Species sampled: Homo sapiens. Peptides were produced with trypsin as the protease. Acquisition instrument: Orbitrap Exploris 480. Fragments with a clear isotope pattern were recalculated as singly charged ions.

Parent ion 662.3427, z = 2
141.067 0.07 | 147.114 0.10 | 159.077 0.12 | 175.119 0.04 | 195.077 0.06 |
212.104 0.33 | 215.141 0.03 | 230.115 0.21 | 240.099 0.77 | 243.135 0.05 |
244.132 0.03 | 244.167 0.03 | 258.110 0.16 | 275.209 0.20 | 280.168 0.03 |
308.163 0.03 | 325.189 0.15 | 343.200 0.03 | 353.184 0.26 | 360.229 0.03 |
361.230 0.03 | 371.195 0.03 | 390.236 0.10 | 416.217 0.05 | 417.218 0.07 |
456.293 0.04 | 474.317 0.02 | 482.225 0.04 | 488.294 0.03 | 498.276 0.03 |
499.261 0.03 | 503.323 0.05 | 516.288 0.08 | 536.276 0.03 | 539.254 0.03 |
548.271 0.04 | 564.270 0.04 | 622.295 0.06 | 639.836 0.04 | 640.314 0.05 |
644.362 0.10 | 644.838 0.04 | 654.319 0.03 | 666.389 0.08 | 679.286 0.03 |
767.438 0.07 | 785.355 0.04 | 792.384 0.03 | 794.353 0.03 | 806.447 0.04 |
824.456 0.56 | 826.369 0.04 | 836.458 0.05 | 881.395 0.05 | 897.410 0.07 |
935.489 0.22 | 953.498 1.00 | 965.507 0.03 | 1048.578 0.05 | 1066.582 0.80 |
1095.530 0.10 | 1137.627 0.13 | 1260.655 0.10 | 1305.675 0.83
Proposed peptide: E(cam)AIEGTYIDKK
Conf.: weak, 60%
Alternatives: (cam)-EAIEGTYIDKK - very weak, 25%
Protein: Small ribosomal subunit protein uS17 (RPS11, P62280); Position in protein: 49-59; Taxon: Homo sapiens
Identified fragments, taking the likeliest candidate: {"y8": 953.50, "y9": 1066.58, "b2-H2O": 240.10, "y7": 824.46, "b3-H2O": 353.18, "y8-H2O": 935.49, "a2": 230.12, "y2": 275.21, "b2": 258.11, "y10": 1137.63, "a1": 159.08, "y1": 147.11, "y3": 390.24, "y5": 666.39, "y6": 767.44, "y9-H2O": 1048.58, "y4": 503.32, "int IE": 243.14, "b4-H2O": 482.23, "y7-H2O": 806.45, "b3": 371.20, "int IE-CO": 215.14, "a3": 343.20, "int DK": 244.13, "b5-H2O": 539.25}